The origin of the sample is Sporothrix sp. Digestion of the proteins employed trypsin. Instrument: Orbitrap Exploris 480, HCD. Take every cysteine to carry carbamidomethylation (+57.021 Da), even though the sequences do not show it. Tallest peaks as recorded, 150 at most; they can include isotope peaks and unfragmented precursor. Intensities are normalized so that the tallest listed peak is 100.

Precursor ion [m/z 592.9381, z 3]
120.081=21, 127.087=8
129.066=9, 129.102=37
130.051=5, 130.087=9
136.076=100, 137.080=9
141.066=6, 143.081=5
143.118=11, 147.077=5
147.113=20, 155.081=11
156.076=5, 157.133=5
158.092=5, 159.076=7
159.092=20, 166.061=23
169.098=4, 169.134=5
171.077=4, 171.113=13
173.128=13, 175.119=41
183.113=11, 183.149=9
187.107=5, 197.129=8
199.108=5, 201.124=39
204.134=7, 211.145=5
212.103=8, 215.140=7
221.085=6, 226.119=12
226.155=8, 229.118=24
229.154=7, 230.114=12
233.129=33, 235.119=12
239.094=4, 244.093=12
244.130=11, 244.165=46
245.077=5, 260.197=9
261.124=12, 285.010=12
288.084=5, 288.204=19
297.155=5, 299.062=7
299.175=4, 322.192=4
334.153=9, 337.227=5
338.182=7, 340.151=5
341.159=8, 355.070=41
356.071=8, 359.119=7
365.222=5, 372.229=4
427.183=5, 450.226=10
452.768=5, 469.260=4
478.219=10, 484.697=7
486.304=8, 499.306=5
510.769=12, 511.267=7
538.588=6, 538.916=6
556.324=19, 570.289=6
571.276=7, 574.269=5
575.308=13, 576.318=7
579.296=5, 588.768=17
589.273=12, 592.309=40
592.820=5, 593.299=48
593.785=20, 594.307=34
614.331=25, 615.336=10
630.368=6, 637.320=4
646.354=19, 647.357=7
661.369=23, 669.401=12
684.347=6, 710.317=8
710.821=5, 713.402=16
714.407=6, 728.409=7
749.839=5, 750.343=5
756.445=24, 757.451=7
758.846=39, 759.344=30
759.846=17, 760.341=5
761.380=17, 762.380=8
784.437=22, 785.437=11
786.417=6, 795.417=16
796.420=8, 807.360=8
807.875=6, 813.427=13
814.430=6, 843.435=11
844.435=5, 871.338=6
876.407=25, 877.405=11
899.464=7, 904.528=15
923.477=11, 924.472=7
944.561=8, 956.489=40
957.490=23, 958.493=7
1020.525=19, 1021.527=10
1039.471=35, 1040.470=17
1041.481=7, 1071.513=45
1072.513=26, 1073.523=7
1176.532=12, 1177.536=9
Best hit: YPPGWHYDDAGTEIR
Assignment confidence: confident
PTMs: none; Calculated monoisotopic mass: 1775.7903 Da; Mass error: +1.2 ppm; Explained intensity: 31%; Bonds covered: 10 of 14; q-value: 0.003; From protein: D-xylose reductase (xyl1, A0ABP0DXQ5); Residues: 125-139; Residues the ladder does not order: G4-W5, A10-E13
Assignments: 136.08 imm(Y), 137.08 imm(Y) isotope, 158.09 y1-17, 159.09 imm(W), 175.12 y1, 212.10 internal AGT-18, 230.11 internal AGT, 233.13 a2, 244.09 internal DAG, 261.12 b2, 288.20 y2, 341.16 internal PGW, 359.12 internal DDAG, 478.22 internal PGWH, 538.59 y14^3+, 588.77 y10^2+, 589.27 y10^2+ isotope, 646.35 y6, 647.36 y6 isotope, 710.32 y12^2+, 710.82 y12^2+ isotope, 749.84 y13-18^2+, 750.34 y13-18^2+ isotope, 758.85 y13^2+, 759.34 y13^2+ isotope, 759.85 y13^2+ 2nd isotope, 760.34 y13^2+ 3rd isotope, 761.38 y7, 762.38 y7 isotope, 876.41 y8, 877.41 y8 isotope, 1039.47 y9, 1040.47 y9 isotope, 1041.48 y9 2nd isotope, 1176.53 y10, 1177.54 y10 isotope